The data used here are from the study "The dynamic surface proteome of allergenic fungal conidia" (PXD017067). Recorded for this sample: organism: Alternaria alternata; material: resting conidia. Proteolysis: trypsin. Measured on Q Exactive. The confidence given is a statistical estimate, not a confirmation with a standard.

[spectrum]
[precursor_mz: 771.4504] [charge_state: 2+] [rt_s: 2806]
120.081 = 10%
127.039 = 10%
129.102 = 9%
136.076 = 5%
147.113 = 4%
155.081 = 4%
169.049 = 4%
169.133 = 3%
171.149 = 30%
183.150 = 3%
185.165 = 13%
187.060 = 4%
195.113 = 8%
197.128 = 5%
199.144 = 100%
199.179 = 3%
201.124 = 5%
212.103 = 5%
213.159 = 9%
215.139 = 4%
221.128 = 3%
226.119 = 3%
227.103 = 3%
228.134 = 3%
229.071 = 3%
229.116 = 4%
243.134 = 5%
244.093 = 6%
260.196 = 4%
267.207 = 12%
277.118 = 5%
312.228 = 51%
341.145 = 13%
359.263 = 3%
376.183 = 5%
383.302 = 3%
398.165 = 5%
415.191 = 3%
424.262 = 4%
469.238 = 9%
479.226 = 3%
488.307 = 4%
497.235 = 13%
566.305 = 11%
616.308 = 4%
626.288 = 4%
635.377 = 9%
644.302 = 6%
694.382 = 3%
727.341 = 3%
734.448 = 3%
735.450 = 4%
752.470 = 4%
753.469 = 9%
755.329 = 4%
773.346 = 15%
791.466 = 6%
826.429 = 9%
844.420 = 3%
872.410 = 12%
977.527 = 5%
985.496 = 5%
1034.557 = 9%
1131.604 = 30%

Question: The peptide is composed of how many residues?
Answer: The peptide has 15 residues.

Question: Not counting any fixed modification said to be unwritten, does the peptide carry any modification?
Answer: No, none to report.

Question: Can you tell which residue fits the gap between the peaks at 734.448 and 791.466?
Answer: The separation is 57.018, consistent with glycine (G) at residue mass 57.021.

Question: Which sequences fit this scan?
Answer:
1) VVIVPGGEGVFEVLK [99%]

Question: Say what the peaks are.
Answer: 147.113 (y1) | 260.196 (y2) | 359.263 (y3) | 488.307 (y4) | 635.377 (y5) | 734.448 (y6) | 791.466 (y7) | 977.527 (y9) | 1034.557 (y10) | 1131.604 (y11) | 566.305 (y11 2+) | 199.144 (b2) | 312.228 (b3) | 129.102 (y1-H2O) | 171.149 (a2) | 155.081 (int PG) | 169.133 (int VP-CO) | 185.165 (int VI-CO) | 197.128 (int VP) | 212.103 (int PGG) | 213.159 (int VI) | 244.093 (int GGE) | 277.118 (int FE) | 341.145 (int PGGE) | 398.165 (int PGGEG) | 497.235 (int PGGEGV) | 120.081 (F immonium)